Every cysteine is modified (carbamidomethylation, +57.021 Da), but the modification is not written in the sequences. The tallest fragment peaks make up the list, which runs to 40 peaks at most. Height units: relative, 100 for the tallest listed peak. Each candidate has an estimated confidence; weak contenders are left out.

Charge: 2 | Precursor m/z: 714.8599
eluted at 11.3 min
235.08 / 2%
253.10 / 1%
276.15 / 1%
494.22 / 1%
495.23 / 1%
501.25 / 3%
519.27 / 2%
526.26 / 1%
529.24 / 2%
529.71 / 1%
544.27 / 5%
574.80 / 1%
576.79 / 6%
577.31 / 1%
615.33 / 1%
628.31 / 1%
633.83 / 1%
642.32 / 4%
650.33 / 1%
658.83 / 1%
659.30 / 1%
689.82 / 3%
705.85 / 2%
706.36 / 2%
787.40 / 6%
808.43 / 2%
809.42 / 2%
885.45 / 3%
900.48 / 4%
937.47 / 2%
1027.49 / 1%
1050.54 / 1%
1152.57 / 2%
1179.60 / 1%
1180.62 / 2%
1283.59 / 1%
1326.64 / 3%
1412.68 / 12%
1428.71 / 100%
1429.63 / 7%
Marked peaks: 1428.71 = precursor, 787.40 = y7, 576.79 = y10++, 544.27 = y5, 900.48 = y8, 501.25 = a4, 885.45 = b7, 519.27 = y9++, 705.85 = precursor-H2O++, 529.24 = b4, 1152.57 = y10, 659.30 = y6, 276.15 = y2, 526.26 = y5-H2O
Best hit: YIDHIKDGPNEK (prob. 99%)
Bonds covered: 7 of 11
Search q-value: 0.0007

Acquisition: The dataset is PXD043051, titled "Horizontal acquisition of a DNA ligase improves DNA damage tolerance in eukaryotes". Species sampled: Adineta vaga. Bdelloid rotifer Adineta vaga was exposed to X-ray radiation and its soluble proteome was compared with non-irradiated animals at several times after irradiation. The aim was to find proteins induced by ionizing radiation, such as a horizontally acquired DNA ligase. Recorded for this sample: material: whole animal soluble protein extract. The enzyme used for digestion was trypsin. The peptides were measured on timsTOF Pro.